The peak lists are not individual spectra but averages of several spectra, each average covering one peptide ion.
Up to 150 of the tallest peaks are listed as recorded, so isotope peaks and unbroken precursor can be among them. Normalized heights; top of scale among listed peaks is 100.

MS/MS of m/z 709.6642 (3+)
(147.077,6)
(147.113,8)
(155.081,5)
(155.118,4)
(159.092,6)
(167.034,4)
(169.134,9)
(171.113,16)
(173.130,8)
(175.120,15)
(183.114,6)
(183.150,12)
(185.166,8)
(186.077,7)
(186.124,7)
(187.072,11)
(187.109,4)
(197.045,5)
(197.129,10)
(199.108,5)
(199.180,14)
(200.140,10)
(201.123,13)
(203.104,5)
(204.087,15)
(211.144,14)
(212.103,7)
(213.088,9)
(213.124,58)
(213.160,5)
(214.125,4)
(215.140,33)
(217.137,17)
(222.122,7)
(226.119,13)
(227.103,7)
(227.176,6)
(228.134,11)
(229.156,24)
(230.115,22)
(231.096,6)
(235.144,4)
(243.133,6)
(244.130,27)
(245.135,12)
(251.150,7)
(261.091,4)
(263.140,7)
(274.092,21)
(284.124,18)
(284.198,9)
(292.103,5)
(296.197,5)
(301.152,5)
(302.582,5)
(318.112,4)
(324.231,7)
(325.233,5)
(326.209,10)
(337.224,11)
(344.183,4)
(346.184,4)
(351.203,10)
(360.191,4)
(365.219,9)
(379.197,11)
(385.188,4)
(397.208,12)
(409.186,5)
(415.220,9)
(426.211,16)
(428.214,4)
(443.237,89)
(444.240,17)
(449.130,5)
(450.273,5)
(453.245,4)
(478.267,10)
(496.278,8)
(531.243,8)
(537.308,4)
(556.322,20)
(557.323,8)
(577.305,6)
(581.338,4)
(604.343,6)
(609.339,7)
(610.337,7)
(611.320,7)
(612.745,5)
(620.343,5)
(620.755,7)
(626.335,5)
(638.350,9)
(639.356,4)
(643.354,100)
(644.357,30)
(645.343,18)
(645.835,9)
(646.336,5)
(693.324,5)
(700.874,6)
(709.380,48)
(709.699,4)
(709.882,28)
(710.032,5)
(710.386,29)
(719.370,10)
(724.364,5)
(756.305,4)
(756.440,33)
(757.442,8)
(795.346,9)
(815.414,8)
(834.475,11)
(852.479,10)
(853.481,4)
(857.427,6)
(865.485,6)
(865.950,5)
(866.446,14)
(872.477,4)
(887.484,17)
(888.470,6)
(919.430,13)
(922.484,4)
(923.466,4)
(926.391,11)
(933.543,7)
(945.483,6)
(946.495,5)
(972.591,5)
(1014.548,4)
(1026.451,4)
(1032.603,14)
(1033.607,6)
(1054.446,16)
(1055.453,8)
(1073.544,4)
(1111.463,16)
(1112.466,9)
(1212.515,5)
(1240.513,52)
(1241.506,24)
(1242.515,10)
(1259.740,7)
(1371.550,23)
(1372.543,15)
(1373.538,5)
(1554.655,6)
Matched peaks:
| m/z | ion |
|---|---|
| 643.354 | y6 |
| 443.237 | y4 |
| 1240.513 | b11 |
| 756.440 | y7 |
| 644.357 | y6 iso1 |
| 1241.506 | b11 iso1 |
| 1371.550 | b12 |
| 556.322 | y5 |
| 444.240 | y4 iso1 |
| 887.484 | y8 |
| 1111.463 | b10 |
| 426.211 | y4-NH3 |
| 1054.446 | b9 |
| 1372.543 | b12 iso1 |
| 175.120 | y1 |
| 926.391 | b8 |
| 1242.515 | b11 iso2 |
| 795.346 | b7 |
| 1112.466 | b10 iso1 |
| 757.442 | y7 iso1 |
| 557.323 | y5 iso1 |
| 1055.453 | b9 iso1 |
| 251.150 | a2 |
| 620.755 | b11++ |
| 222.122 | y4++ |
| 1554.655 | b14-NH3 |
| 1212.515 | a11 |
| 1373.538 | b12 iso2 |
| 346.184 | y3 |
| 1073.544 | y10 |
| 318.112 | internal GEM |
| 1026.451 | a9 |
Rank 1: [+27.9949]-IHGLADC[+57.0215]MQGEMISLPGNR - 99%
Formula: C87H143N27O29S3 | Matched intensity: 35% | Bond coverage: 11 of 18 | Source protein: ATP synthase subunit alpha (atpA, P0ABB0) | Residues whose order the peaks leave open: I1-C7, G17-N18

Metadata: The analysed material came from Escherichia coli. Method used for fragmentation: HCD.